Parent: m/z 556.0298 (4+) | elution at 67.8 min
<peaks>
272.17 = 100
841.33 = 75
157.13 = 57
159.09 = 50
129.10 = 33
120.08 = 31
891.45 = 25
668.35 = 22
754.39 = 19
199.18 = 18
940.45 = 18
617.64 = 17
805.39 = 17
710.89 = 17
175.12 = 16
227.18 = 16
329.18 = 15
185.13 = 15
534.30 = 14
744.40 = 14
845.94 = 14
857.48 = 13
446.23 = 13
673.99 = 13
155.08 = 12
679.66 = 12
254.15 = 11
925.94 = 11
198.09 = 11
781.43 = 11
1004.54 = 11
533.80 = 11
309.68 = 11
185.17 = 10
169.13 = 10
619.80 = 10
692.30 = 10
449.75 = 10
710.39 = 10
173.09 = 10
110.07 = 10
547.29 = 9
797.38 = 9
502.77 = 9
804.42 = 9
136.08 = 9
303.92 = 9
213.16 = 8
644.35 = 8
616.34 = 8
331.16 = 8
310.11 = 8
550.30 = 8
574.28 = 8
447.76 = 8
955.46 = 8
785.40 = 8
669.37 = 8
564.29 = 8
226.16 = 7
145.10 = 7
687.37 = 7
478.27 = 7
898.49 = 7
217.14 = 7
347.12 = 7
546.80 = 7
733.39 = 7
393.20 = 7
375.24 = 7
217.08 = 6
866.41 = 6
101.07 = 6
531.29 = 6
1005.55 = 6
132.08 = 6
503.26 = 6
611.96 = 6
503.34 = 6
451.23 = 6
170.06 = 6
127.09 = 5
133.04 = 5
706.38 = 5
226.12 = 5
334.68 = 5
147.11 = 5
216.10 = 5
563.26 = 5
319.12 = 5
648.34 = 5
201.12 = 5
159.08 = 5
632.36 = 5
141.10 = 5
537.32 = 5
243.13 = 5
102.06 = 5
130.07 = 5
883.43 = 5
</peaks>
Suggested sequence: ALWC[+57.0215]SDDKQILSADDKTVR [confident, 99%]
Modifications: carbamidomethylation on C4
Calculated monoisotopic mass: 2220.0845 Da
Intensity explained: 25%
From protein: Serine-threonine kinase receptor-associated protein (Strap, Q9Z1Z2)
Position in protein: 149-167
Organism: Mus musculus
Observed mass: 2220.090 Da
Peak assignments:
y1 175.12
y3 375.24
y5^2 309.68
y6 733.39
y7 804.42
y8 891.45
y8^2 446.23
y9 1004.54
y9^2 502.77
y15^2 845.94
y15^3 564.29
y16^2 925.94
y16^3 617.64
y17^3 679.66
b2 185.13
a2 157.13
imm Q 101.07
imm C(cam) 133.04
imm W 159.09
Looks chimeric with: ATGEGFVEFR (2+, m/z 556.78): b2 173.09, y3 451.23, y4 550.30, y6 754.39, y7 883.43, y8 940.45

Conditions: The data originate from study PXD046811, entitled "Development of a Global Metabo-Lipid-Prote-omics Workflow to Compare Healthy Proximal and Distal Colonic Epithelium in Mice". The material is from Mus musculus. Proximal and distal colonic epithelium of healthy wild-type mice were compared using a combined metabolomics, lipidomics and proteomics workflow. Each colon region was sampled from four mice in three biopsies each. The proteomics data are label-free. The sample: genotype: wild type; health: healthy. Proteins were subjected to digestion with trypsin. Data were collected with HCD fragmentation on Q Exactive HF-X.